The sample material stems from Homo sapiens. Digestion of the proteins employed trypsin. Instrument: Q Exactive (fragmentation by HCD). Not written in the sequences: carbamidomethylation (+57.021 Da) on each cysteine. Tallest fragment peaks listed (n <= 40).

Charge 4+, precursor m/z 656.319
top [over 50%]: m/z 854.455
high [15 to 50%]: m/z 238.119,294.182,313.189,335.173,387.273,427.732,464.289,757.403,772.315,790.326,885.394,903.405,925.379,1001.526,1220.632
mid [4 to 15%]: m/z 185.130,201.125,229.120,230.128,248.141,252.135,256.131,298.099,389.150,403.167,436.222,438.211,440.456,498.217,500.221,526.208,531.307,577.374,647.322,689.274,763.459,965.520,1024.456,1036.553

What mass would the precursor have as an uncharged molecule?
2621.247 Da, i.e. (m/z − 1.00728) × 4.

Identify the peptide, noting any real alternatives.
VECHYTLPPGTM(+15.99)PSASDWIGIFK (99%)

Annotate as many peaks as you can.
201.125: a2
229.120: b2
238.119: PGT-H2O internal
252.135: PPG internal
256.131: PGT internal
294.182: y2
389.150: b3
403.167: PGTM(+15.99) internal
464.289: y4
498.217: a4
500.221: PPGTM(+15.99) internal
526.208: b4
577.374: y5
689.274: b5
763.459: y6
772.315: b6-H2O
790.326: b6
885.394: b7-H2O
903.405: b7
965.520: y8
1036.553: y9
1220.632: y11